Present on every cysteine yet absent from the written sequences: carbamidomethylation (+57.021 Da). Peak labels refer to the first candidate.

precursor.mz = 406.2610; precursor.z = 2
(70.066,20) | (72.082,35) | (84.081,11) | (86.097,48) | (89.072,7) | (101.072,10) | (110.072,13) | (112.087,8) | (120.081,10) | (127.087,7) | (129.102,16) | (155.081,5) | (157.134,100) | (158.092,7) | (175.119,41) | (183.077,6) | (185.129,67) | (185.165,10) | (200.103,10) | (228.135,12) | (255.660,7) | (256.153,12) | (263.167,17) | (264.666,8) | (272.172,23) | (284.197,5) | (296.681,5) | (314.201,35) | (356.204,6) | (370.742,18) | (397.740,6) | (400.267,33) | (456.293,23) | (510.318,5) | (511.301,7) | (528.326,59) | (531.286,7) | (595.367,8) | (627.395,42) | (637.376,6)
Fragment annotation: y1 at 175.119; y2 at 272.172; y3 at 400.267; y4 at 528.326; y4²⁺ at 264.666; y5 at 627.395; y5²⁺ at 314.201; y6²⁺ at 370.742; b2 at 185.129; b3 at 284.197; y1-NH3 at 158.092; y4-H2O at 510.318; y4-NH3 at 511.301; y4-NH3²⁺ at 256.153; a2 at 157.134; int VQ at 228.135; imm(P) at 70.066; imm(V) at 72.082; imm(K-NH3) at 84.081; imm(L/I) at 86.097; imm(Q) at 101.072; imm(R-NH3) at 112.087
Proposed peptide: ALVQKPR (99%)
Monoisotopic mass: 810.5076 Da
Mass error: -0.2 ppm
Bond coverage: 6 of 6
Organism: Frankia alni
Residues the ladder does not order: none

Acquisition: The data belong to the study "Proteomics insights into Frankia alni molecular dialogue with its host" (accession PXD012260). The sample derives from Frankia alni ACN14a. Sample details: strain: ACN14a. Digested with trypsin. Tandem mass spectra were obtained on Q Exactive.